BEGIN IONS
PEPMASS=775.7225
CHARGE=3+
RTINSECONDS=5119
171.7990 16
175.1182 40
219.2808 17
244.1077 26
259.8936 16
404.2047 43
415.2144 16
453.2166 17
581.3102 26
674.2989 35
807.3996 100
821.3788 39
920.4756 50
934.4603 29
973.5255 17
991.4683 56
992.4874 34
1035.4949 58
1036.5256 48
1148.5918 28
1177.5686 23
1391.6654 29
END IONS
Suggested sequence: KGTGAGSDFLGWLDLPEKYDR
Estimated confidence: very strong, 99%
Mods: none; Formula: C105H157N27O33; Precursor mass error: +0.8 ppm; Matched intensity: 75%; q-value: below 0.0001; From protein: Glucose-6-phosphate isomerase (pgi, Q04IA2); Position in protein: 37-57; Order taken from the database: K1-D8, P16-E17, Y19-D20
Fragment assignments: [(175.12, "y1"), (453.22, "y3"), (581.31, "y4"), (807.40, "y6"), (404.20, "y6^2"), (920.48, "y7"), (1035.49, "y8"), (1148.59, "y9"), (674.30, "b8"), (821.38, "b9"), (934.46, "b10"), (991.47, "b11"), (1177.57, "b12"), (244.11, "int(GW)")]

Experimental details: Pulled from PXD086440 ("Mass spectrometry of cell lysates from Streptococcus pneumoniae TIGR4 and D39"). Organisms in this study: Streptococcus pneumoniae TIGR4 and Streptococcus pneumoniae D39. The sample: strain: D39; genotype: wild type; material: cell lysate; extract: size-exclusion fractions 4-5, >10 kDa, SDS-PAGE band. enzyme=trypsin. Instrument used: Q Exactive HF.